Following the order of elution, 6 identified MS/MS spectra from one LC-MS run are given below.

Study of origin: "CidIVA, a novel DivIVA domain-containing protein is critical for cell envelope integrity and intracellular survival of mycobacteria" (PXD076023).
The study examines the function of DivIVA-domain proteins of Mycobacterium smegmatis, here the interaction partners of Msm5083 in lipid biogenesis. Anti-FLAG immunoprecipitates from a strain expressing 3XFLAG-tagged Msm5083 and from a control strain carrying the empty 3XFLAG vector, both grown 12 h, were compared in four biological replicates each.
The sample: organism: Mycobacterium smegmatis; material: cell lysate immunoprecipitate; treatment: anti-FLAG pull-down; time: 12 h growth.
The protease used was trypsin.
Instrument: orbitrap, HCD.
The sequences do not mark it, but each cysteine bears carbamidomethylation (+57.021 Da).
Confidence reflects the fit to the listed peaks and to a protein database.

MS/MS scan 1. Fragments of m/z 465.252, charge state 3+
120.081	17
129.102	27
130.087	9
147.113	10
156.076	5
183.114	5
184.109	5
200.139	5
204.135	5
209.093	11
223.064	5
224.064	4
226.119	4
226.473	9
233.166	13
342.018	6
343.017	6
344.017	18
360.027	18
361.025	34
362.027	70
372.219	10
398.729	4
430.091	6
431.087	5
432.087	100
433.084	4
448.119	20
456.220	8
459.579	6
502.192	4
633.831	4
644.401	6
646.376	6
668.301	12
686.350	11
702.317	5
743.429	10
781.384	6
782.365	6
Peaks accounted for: 129.102 -> y1-H2O; 130.087 -> y1-NH3; 147.113 -> y1; 183.114 -> b2-NH3; 184.109 -> b4-H2O^2+; 200.139 -> b2; 204.135 -> y2; 372.219 -> y7^2+; 459.579 -> prec-NH3^3+; 646.376 -> y6; 743.429 -> y7
Call: KANAEHPIEVTGK 90%

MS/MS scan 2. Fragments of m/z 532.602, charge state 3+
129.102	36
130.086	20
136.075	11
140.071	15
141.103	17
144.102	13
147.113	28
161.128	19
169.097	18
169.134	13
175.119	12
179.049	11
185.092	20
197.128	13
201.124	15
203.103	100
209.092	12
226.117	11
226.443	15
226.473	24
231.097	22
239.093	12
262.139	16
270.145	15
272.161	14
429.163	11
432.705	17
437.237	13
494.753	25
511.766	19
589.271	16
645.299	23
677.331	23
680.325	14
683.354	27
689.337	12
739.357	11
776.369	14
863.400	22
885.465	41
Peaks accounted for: 129.102 -> y1-H2O; 130.086 -> y1-NH3; 147.113 -> y1; 203.103 -> a2; 231.097 -> b2; 262.139 -> y2; 511.766 -> y10^2+; 683.354 -> y13^2+; 739.357 -> y14-NH3^2+; 885.465 -> y9
Call: TEETLHPVGEAAVDK 90%

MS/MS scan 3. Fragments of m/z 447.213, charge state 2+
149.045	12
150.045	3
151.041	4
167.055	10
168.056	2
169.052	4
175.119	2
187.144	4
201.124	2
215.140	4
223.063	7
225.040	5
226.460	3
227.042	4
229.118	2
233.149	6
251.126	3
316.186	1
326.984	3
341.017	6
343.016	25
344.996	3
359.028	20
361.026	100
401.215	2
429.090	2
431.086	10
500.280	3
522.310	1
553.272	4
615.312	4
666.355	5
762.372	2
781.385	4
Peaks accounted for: 175.119 -> y1; 251.126 -> a2; 401.215 -> y3; 500.280 -> y4; 615.312 -> y5; 762.372 -> y6
Call: MFDVPER 90%

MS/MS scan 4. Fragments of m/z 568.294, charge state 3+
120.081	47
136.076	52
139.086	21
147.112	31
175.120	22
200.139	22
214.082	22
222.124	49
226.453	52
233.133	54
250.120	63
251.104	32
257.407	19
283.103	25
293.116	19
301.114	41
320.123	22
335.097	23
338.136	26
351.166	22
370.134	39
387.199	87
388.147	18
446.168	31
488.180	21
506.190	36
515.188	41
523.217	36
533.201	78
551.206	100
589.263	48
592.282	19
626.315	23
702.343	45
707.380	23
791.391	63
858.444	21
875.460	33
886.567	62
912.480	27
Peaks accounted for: 120.081 -> imm(F); 175.120 -> y1; 387.199 -> y3; 589.263 -> y5; 626.315 -> b6-H2O; 702.343 -> y6; 707.380 -> b13^2+; 791.391 -> b7; 912.480 -> y8
Call: DKEGLTFPLLSDPDR 90%

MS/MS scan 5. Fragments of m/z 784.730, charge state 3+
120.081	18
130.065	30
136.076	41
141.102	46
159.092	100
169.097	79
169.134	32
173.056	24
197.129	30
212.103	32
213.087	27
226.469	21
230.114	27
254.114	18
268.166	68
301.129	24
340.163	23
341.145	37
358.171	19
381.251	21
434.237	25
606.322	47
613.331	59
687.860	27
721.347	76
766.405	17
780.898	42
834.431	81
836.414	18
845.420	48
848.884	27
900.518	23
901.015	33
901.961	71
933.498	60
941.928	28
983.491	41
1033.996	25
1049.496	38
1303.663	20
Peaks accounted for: 120.081 -> imm(F); 434.237 -> y4; 606.322 -> y6; 687.860 -> y14^2+; 721.347 -> y7; 834.431 -> y8; 933.498 -> y9; 1049.496 -> b9
Call: FLSELEQMAPSSVVIDTAATSR 90%

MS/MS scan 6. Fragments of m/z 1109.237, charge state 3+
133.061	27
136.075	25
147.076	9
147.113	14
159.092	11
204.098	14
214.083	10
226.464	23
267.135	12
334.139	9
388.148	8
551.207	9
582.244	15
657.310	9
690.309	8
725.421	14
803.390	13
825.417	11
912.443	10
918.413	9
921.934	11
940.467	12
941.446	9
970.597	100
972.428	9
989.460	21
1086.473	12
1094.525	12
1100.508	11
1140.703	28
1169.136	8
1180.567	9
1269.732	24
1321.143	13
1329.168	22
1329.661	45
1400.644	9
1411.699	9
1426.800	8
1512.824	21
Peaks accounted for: 147.113 -> y1; 334.139 -> b3; 690.309 -> b6; 803.390 -> b7; 918.413 -> b8; 970.597 -> y10; 972.428 -> b9-NH3; 989.460 -> b9; 1140.703 -> y12; 1169.136 -> y26^2+; 1269.732 -> y13
Call: ADFLNELDAPAAAGTEGAVSGVEGLPSGSALLVVK 90%